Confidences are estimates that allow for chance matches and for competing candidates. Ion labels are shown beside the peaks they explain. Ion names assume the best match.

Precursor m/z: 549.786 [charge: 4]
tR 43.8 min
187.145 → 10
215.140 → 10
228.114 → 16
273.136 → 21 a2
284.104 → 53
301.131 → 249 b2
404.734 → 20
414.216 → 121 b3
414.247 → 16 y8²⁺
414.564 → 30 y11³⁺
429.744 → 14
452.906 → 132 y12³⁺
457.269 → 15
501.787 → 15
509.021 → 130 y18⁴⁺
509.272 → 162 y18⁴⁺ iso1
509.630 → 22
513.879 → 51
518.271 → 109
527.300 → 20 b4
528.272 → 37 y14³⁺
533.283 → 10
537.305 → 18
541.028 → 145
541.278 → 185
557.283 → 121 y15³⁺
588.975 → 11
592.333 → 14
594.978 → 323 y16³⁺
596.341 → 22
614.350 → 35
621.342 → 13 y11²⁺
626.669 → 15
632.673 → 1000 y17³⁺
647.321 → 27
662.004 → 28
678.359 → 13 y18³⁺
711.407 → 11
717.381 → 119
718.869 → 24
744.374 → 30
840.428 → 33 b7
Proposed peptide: YHLLSPEDREELAGGTRPR
Estimated confidence: 90%
Taxon: Mus musculus | Neutral mass: 2195.115 Da | Residues the ladder does not order: P6-E7, R9-E11, L12-R19

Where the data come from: Sample organism: Mus musculus. Recorded for this sample: strain: mouse embryonic stem cells; material: nuclear extract; treatment: DSSO cross-linking; extract: anti-ARID1A immunoprecipitation, high-pH reversed-phase fractionated. The peptides result from digestion with trypsin. These are CID spectra acquired on Orbitrap Fusion Lumos.